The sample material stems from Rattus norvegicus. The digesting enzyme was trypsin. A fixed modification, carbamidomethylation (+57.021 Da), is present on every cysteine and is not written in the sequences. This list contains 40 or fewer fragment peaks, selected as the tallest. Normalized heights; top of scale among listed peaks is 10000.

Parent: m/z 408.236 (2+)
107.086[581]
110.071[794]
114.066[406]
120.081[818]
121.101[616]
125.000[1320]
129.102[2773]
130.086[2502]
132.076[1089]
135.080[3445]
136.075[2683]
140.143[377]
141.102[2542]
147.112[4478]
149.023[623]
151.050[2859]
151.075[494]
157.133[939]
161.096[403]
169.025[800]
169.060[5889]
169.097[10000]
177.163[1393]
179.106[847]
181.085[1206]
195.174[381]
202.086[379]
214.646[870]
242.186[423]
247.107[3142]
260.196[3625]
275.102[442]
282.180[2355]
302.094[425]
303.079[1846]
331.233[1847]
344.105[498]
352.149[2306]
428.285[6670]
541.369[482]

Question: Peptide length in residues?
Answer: 7 residues.

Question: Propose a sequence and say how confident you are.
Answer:
1. (-17.03)-QYLPAIK, 0.99

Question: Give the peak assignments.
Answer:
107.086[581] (unassigned)
110.071[794] (unassigned)
114.066[406] (unassigned)
120.081[818] (unassigned)
121.101[616] (unassigned)
125.000[1320] (unassigned)
129.102[2773] (y1-H2O)
130.086[2502] (y1-NH3)
132.076[1089] (unassigned)
135.080[3445] (unassigned)
136.075[2683] (imm Y)
140.143[377] (unassigned)
141.102[2542] (unassigned)
147.112[4478] (y1)
149.023[623] (unassigned)
151.050[2859] (unassigned)
151.075[494] (unassigned)
157.133[939] (unassigned)
161.096[403] (unassigned)
169.025[800] (unassigned)
169.060[5889] (unassigned)
169.097[10000] (unassigned)
177.163[1393] (unassigned)
179.106[847] (unassigned)
181.085[1206] (unassigned)
195.174[381] (unassigned)
202.086[379] (unassigned)
214.646[870] (y4++)
242.186[423] (y2-H2O)
247.107[3142] (a2)
260.196[3625] (y2)
275.102[442] (b2)
282.180[2355] (internal LPA)
302.094[425] (unassigned)
303.079[1846] (unassigned)
331.233[1847] (y3)
344.105[498] (unassigned)
352.149[2306] (unassigned)
428.285[6670] (y4)
541.369[482] (y5)

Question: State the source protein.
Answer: Fibrinogen alpha chain (Fga, P06399), residues 220 to 226.

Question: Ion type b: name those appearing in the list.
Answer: b2.

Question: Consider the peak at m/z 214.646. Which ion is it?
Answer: The peak at m/z 214.646 is the ion y4++, which here means the last 4 residues (PAIK), charge 2+.

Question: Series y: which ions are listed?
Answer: y1, y2, y3, y4 and y5.